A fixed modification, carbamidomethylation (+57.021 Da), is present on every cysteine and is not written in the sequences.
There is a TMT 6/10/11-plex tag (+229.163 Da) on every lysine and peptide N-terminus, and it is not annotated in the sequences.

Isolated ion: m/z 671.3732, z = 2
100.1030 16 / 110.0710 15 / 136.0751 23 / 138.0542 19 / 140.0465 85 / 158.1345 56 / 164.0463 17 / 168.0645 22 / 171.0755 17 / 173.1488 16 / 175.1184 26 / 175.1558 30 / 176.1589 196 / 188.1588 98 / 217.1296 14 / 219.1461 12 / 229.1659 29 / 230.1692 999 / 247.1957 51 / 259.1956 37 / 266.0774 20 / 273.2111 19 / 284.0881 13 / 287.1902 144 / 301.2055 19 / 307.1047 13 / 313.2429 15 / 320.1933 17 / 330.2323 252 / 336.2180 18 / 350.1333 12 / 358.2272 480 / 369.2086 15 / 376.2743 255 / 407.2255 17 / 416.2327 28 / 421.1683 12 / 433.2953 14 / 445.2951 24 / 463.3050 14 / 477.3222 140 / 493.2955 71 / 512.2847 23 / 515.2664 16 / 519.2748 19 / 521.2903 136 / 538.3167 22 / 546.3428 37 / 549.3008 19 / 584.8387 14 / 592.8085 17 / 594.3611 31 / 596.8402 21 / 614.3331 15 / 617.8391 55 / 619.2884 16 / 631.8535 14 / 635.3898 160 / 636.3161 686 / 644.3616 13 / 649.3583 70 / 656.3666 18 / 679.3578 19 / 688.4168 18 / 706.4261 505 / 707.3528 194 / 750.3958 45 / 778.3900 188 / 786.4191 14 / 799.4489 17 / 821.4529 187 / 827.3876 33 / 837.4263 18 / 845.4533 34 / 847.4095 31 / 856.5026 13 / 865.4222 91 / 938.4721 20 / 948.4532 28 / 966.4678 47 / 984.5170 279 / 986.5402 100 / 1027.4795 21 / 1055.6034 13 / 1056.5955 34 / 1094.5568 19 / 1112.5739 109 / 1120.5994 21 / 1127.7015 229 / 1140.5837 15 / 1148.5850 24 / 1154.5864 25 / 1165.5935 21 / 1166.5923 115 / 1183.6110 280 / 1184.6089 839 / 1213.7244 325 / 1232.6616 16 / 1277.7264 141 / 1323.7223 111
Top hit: QYDAASTK
Chance of being right: 0.99
Other contenders: none close
PTMs: only the fixed ones
Formula: C53[13C]8H98N12[15N]2O19
Calculated mass: 1340.7342 Da
Mass error: -1.7 ppm
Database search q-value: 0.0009
Source protein: Acyl-CoA dehydrogenase family member 11 (NEMVEDRAFT_v1g164768, A7S026)
Position in protein: 178-185
Neutral mass: 1340.732 Da
Residues the ladder does not order: none
Matched peaks: 136.0751 Imm-Y | 230.1692 cleaved tag | 330.2323 a1 | 350.1333 int(YDA) | 358.2272 b1 | 376.2743 y1 | 421.1683 int(YDAA) | 477.3222 y2 | 493.2955 a2 | 521.2903 b2 | 546.3428 y3-18 | 619.2884 b3-17 | 635.3898 y4 | 636.3161 b3 | 679.3578 a4 | 688.4168 y5-18 | 706.4261 y5 | 707.3528 b4 | 750.3958 a5 | 778.3900 b5 | 821.4529 y6 | 837.4263 a6 | 847.4095 b6-18 | 865.4222 b6 | 938.4721 a7 | 948.4532 b7-18 | 966.4678 b7 | 984.5170 y7

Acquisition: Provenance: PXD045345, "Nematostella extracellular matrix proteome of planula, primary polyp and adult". Sample origin: Nematostella vectensis. The protease here was trypsin. The instrument used was Q Exactive.